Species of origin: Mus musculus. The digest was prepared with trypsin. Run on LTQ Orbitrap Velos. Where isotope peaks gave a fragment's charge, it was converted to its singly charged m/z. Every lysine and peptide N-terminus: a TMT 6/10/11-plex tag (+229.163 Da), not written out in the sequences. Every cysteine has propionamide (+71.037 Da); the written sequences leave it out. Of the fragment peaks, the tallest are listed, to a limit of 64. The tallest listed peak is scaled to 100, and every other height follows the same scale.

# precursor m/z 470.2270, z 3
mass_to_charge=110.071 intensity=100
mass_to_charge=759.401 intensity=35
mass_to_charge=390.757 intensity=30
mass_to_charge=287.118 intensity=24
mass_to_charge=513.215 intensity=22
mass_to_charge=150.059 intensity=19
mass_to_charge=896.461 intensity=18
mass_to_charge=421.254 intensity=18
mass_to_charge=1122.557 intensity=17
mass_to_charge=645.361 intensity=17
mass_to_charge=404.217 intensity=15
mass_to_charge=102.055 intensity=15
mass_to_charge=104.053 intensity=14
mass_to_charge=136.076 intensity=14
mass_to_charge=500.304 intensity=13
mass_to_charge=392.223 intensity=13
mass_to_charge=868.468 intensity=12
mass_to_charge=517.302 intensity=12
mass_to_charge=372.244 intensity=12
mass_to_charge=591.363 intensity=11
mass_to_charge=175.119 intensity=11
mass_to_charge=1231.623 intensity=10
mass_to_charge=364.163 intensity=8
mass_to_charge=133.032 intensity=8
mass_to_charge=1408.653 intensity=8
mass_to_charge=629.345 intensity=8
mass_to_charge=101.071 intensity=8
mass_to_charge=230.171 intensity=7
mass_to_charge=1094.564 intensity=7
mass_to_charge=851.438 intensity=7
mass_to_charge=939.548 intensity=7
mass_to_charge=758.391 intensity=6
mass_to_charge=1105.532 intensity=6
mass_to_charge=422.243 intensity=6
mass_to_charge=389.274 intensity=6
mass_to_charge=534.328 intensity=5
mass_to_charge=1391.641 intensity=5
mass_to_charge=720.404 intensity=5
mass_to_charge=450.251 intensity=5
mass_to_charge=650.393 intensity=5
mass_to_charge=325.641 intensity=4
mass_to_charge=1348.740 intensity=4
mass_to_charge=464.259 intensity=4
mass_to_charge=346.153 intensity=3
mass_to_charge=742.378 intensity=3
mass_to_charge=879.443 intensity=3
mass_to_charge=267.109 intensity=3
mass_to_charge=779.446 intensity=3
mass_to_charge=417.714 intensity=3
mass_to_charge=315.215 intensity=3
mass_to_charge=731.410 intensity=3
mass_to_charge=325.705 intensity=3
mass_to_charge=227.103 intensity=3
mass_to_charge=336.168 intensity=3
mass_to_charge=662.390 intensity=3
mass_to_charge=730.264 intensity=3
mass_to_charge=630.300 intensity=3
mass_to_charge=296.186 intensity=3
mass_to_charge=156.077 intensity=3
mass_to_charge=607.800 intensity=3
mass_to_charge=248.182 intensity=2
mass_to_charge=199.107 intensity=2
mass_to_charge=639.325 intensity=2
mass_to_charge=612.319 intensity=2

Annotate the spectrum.
110.071	imm H
759.401	b4
287.118	y2
513.215	y4
150.059	y1
896.461	b5
1122.557	b7
645.361	b3
404.217	b1
102.055	imm E
104.053	imm M
868.468	a5
517.302	b2
364.163	int(HPE)
101.071	imm Q
230.171	cleaved tag
1094.564	a7
1105.532	b7-NH3
325.641	y5++
346.153	int(HPE-H2O)
742.378	b4-NH3
879.443	b5-NH3
267.109	int(EH)
731.410	a4
227.103	int(PE)
199.107	int(PE-CO)

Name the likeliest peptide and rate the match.
CLQNHPEHM (prob. 99%)

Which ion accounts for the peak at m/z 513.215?
m/z 513.215 is assigned as y4, that is, the last 4 residues (PEHM), charge 1+.

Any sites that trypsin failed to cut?
Zero.

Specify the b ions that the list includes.
b1, b2, b3, b4, b5 and b7.